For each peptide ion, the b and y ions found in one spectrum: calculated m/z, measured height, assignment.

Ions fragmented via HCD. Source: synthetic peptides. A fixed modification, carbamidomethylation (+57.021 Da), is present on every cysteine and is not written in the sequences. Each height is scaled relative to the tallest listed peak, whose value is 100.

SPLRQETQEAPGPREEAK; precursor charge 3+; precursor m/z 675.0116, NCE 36
147.113 18 y1
185.092 8 b2
218.150 23 y2
291.672 3 b5 2+
347.193 3 y3
356.193 6 b6 2+
406.717 10 b7 2+
442.235 33 y8 2+
454.277 9 b4
470.746 8 b8 2+
477.754 11 y9 2+
535.267 12 b9 2+
582.336 4 b5
711.378 16 b6
729.389 9 y6
786.410 16 y7
812.426 17 b7
838.921 3 b15 2+
883.463 100 y8
903.442 29 b16 2+
919.971 3 y16 2+
938.961 5 b17 2+
940.485 16 b8
954.500 17 y9
1069.527 22 b9
1083.543 10 y10
1140.564 13 b10

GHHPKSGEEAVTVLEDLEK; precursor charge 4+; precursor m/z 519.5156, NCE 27
147.113 12 y1
195.088 13 b2
276.155 8 y2
332.147 12 b3
344.162 4 b10 3+
373.700 17 y6 2+
389.239 7 y3
410.867 10 b12 3+
423.234 7 y7 2+
473.758 6 y8 2+
480.220 13 b9 2+
504.266 22 y4
515.739 86 b10 2+
565.273 47 b11 2+
615.797 65 b12 2+
633.309 71 y5
746.393 100 y6
845.461 27 y7
946.509 27 y8
1030.470 5 b10

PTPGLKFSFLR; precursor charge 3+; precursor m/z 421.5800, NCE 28
175.119 8 y1
199.108 21 b2
261.655 2 y4 2+
288.203 4 y2
335.190 3 y5 2+
435.271 5 y3
484.290 9 y8 2+
522.303 16 y4
532.816 100 y9 2+
583.340 17 y10 2+
669.372 24 y5
797.467 5 y6
910.551 3 y7
967.572 5 y8

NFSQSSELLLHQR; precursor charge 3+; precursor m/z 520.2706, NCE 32
175.119 24 y1
220.622 9 y3 2+
262.119 53 b2
277.164 7 y4 2+
303.178 42 y2
333.706 8 y5 2+
349.151 7 b3
390.248 11 y6 2+
440.236 100 y3
454.769 6 y7 2+
498.285 19 y8 2+
541.801 54 y9 2+
553.320 99 y4
605.831 21 y10 2+
649.347 96 y11 2+
666.405 68 y5
722.881 8 y12 2+
779.489 37 y6
780.316 1 b7
893.400 1 b8
908.531 19 y7
995.563 29 y8
1082.595 54 y9

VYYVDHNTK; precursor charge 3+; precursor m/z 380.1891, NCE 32
147.113 33 y1
248.160 12 y2
250.135 5 y4 2+
263.139 20 b2
307.648 9 y5 2+
357.182 14 y6 2+
362.203 59 y3
438.714 23 y7 2+
499.262 81 y4
614.289 100 y5
713.358 94 y6
876.421 26 y7

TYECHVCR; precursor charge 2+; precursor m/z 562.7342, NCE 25
265.118 48 b2
335.150 22 y2
366.157 19 y5 2+
394.161 18 b3
430.679 56 y6 2+
434.218 15 y3
571.277 19 y4
731.308 56 y5
790.319 13 b6
860.350 100 y6

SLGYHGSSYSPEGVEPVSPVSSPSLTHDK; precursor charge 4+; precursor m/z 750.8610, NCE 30
147.113 5 y1
201.123 12 b2
258.145 4 b3
262.140 10 y2
389.872 1 y11 3+
399.211 51 y7 2+
421.208 1 b4
442.727 10 y8 2+
476.712 2 b9 2+
484.256 16 y14 3+
486.243 8 y9 2+
500.246 19 y4
520.228 10 b10 2+
535.777 2 y10 2+
558.267 14 b5
568.754 11 b11 2+
584.304 70 y11 2+
613.330 7 y5
615.289 7 b6
627.820 68 y12 2+
633.275 8 b12 2+
654.665 14 y19 3+
661.786 22 b13 2+
677.354 4 y13 2+
683.676 2 y20 3+
700.362 10 y6
702.321 17 b7
711.320 9 b14 2+
725.880 100 y14 2+
775.842 7 b15 2+
789.353 14 b8
790.402 19 y15 2+
797.415 64 y7
839.936 2 y16 2+
868.447 9 y17 2+
884.447 24 y8
917.418 2 b18 2+
932.968 3 y18 2+
952.416 23 b9
971.479 63 y9
981.494 18 y19 2+
1039.448 72 b10
1070.548 11 y10
1167.600 53 y11
1254.632 28 y12
1265.543 9 b12
1322.565 19 b13
1353.701 3 y13
1421.633 6 b14
1450.754 11 y14
1550.676 7 b15
1579.796 1 y15

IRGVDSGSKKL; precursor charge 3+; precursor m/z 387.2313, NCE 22
132.102 4 y1
238.166 1 y4 2+
260.197 2 y2
266.676 5 y5 2+
270.192 1 b2
271.158 5 b5 2+
310.192 100 y6 2+
314.674 3 b6 2+
343.185 1 b7 2+
367.706 4 y7 2+
388.292 2 y3
426.282 5 b4
445.751 1 y9 2+
450.749 1 b9 2+
475.324 5 y4
514.796 17 b10 2+
523.801 67 y10 2+
532.345 7 y5
541.309 64 b5
619.377 4 y6
628.341 2 b6
685.363 2 b7
734.404 1 y7
772.395 1 b8
900.490 2 b9

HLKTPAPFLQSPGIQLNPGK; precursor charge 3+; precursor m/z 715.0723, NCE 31
147.113 11 y1
204.134 11 y2
251.150 47 b2
289.176 2 b5 2+
301.187 82 y3
324.695 6 b6 2+
373.221 18 b7 2+
379.245 6 b3
385.232 3 y7 2+
415.230 33 y4
446.756 36 b8 2+
462.269 81 y9 2+
480.293 11 b4
503.298 37 b9 2+
505.785 19 y10 2+
528.314 18 y5
567.327 29 b10 2+
569.814 1 y11 2+
577.346 3 b5
610.843 25 b11 2+
626.356 2 y12 2+
648.383 26 b6
656.373 19 y6
659.369 1 b12 2+
687.880 3 b13 2+
744.422 3 b14 2+
745.436 2 b7
748.417 4 y14 2+
769.457 6 y7
808.451 5 b15 2+
826.478 18 y8
832.462 2 y16 2+
864.993 3 b16 2+
892.504 10 b8
922.015 5 b17 2+
923.531 100 y9
947.033 2 y18 2+
970.541 4 b18 2+
1005.588 11 b9
1010.563 47 y10
1133.647 6 b10
1138.621 13 y11
1220.679 9 b11
1251.706 5 y12
1398.774 3 y13

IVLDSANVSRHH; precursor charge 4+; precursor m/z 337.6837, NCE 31
156.077 100 y1
213.160 59 b2
268.638 11 y4 2+
293.136 6 y2
318.172 21 y5 2+
326.244 7 b3
375.194 23 y6 2+
398.219 3 b11 3+
410.712 6 y7 2+
441.271 6 b4
449.237 5 y3
454.228 3 y8 2+
528.296 4 b10 2+
528.303 4 b5
536.269 49 y4
635.337 10 y5
749.380 5 y6